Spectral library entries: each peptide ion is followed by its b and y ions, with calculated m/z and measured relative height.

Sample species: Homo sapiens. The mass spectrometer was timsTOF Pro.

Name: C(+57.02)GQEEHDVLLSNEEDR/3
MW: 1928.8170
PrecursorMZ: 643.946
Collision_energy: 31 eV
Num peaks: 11
475.161 45 b_4+
478.182 79 b_8++
548.231 40 y_4+
662.274 23 y_5+
663.818 88 y_11++
741.262 20 b_6+
749.306 100 y_6+
862.390 73 y_7+
955.357 64 b_8+
1068.442 50 b_9+
1189.570 36 y_10+

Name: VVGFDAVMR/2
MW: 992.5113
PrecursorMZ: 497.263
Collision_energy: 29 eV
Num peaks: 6
306.159 12 y_2+
476.265 21 y_4+
591.292 14 y_5+
738.360 25 y_6+
795.382 100 y_7+
894.450 7 y_8+

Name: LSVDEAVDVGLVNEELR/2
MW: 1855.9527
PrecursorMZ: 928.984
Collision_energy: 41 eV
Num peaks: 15
288.203 46 y_2+
544.261 42 b_5+
615.298 60 b_6+
660.331 67 y_5+
714.367 47 b_7+
759.400 49 y_6+
829.394 31 b_8+
872.484 33 y_7+
928.462 74 b_9+
929.505 100 y_8+
985.484 11 b_10+
1028.573 62 y_9+
1143.600 35 y_10+
1197.636 28 b_12+
1242.669 39 y_11+

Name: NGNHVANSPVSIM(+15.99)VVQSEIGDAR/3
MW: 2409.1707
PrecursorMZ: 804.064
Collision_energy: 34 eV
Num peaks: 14
418.204 78 y_4+
446.207 83 b_9++
531.289 53 y_5+
610.801 59 y_11++
660.331 62 y_6+
667.343 65 y_12++
710.859 100 y_13++
747.363 58 y_7+
875.422 58 y_8+
974.490 61 y_9+
1073.559 47 y_10+
1077.507 39 b_11+
1220.594 40 y_11+
1333.678 51 y_12+

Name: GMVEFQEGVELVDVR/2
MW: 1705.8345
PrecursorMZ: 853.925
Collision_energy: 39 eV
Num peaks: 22
274.187 45 y_2+
288.138 85 b_3+
389.214 22 y_3+
417.180 57 b_4+
488.283 46 y_4+
564.249 43 b_5+
601.367 69 y_5+
692.307 40 b_6+
730.409 99 y_6+
821.350 23 b_7+
829.478 38 y_7+
878.371 32 b_8+
886.499 100 y_8+
977.440 29 b_9+
1015.542 24 y_9+
1106.482 48 b_10+
1143.600 41 y_10+
1219.566 29 b_11+
1290.669 33 y_11+
1318.635 28 b_12+
1419.711 28 y_12+
1518.780 19 y_13+

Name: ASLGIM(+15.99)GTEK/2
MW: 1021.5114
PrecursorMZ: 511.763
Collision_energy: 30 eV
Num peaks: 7
329.182 41 b_4+
581.260 100 y_5+
646.323 43 b_7+
694.344 82 y_6+
747.371 59 b_8+
751.365 74 y_7+
864.450 53 y_8+

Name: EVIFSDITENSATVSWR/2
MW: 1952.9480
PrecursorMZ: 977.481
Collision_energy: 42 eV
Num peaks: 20
342.202 89 b_3+
361.198 82 y_2+
448.230 37 y_3+
489.271 34 b_4+
547.299 100 y_4+
576.303 60 b_5+
648.346 45 y_5+
691.330 43 b_6+
719.383 64 y_6+
804.414 56 b_7+
806.416 59 y_7+
905.461 40 b_8+
920.458 28 y_8+
1049.501 31 y_9+
1150.549 32 y_10+
1235.579 36 b_11+
1263.633 49 y_11+
1378.660 59 y_12+
1465.692 7 y_13+
1506.732 36 b_14+

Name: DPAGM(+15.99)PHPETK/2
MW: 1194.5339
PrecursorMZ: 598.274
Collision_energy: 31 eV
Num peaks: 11
284.124 60 b_3+
341.146 45 b_4+
377.203 93 y_3+
474.256 67 y_4+
488.181 100 b_5+
611.315 47 y_5+
708.367 53 y_6+
722.293 39 b_7+
912.424 36 y_8+
948.388 76 b_9+
983.461 52 y_9+

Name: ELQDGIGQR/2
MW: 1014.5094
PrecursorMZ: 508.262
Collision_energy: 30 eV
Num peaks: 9
243.134 69 b_2+
360.199 95 y_3+
371.193 100 b_3+
473.283 29 y_4+
530.305 96 y_5+
645.331 78 y_6+
656.325 28 b_6+
773.390 41 y_7+
841.405 58 b_8+